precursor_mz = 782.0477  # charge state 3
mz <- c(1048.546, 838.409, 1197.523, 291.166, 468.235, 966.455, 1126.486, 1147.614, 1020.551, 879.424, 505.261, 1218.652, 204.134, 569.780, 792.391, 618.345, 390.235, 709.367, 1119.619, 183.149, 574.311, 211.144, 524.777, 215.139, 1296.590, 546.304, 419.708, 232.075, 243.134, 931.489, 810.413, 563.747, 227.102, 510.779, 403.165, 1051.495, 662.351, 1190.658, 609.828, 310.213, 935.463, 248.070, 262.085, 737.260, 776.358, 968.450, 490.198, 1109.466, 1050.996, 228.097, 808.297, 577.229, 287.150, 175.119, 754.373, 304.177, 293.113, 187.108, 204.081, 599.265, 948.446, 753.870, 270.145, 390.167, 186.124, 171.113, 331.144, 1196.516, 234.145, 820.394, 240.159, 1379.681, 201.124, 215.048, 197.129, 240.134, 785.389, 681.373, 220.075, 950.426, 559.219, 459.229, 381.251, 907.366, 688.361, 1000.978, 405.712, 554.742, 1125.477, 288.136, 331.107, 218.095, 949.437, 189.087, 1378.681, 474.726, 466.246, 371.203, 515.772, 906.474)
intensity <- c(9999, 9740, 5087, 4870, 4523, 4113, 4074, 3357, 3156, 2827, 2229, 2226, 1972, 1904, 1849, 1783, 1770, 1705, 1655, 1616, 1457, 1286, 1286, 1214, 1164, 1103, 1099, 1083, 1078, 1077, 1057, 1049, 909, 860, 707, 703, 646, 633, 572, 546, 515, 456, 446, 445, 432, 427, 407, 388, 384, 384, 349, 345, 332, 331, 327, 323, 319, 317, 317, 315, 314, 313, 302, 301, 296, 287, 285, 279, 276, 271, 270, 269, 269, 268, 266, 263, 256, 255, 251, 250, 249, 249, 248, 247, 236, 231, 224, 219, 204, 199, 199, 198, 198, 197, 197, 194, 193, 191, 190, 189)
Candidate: FRIEYEPLVAC[+57.0215]SSC[+71.0371]LDVSGK
Confidence: 90%
Modified residues: carbamidomethylation on C11 and propionamide on C14 | Explained intensity: 87% | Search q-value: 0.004 | Source protein: Nibrin (NBN, O60934) | Position in protein: 106-125 | Organism: Homo sapiens | Observed mass: 2343.121 Da
What each peak is: 171.113: internal VA | 183.149: internal PL-CO | 186.124: y2-H2O | 187.108: y2-NH3 | 204.081: internal AC[+57.0215]-CO | 204.134: y2 | 211.144: internal PL | 215.139: internal IE-CO | 220.075: internal C[+57.0215]S-CO | 227.102: internal EP | 232.075: internal AC[+57.0215] | 243.134: internal IE | 248.070: internal C[+57.0215]S | 262.085: internal SC[+71.0371] | 287.150: b2-NH3 | 288.136: internal C[+71.0371]L | 291.166: y3 | 293.113: internal EY | 304.177: b2 | 310.213: internal PLV | 331.144: internal VAC[+57.0215] | 381.251: internal PLVA | 390.167: internal YEP | 390.235: y4 | 403.165: internal C[+71.0371]LD | 419.708: b6++ | 459.229: b7-H2O++ | 468.235: b7++ | 474.726: y9-H2O++ | 490.198: internal SC[+71.0371]LD | 505.261: y5 | 515.772: b8-H2O++ | 524.777: b8++ | 546.304: b4 | 554.742: y10-H2O++ | 563.747: y10++ | 574.311: b9++ | 599.265: y11++ | 609.828: b10++ | 618.345: y6 | 681.373: a5 | 709.367: b5 | 753.870: y14++ | 754.373: y14++ isotope | 792.391: y7 | 810.413: a6 | 820.394: b6-H2O | 838.409: b6 | 879.424: y8 | 935.463: b7 | 948.446: y9-H2O | 949.437: y9-NH3 | 966.455: y9 | 1020.551: a8 | 1048.546: b8 | 1109.466: y10-NH3 | 1119.619: a9 | 1126.486: y10 | 1147.614: b9 | 1190.658: a10 | 1197.523: y11 | 1218.652: b10 | 1296.590: y12 | 1378.681: b11 | 1379.681: b11 isotope

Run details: Sampled organism(s): Homo sapiens. Sample details: material: purified recombinant MRN complex with ATM and DNA; strain: Expi293F (expression host); treatment: BS3 crosslinking with 80 bp dsDNA, ATP and ATM; extract: in-gel trypsin digest. The digestion used trypsin. MS used: Orbitrap Exploris 480. The software merged each recognised isotope cluster into one peak at charge 1.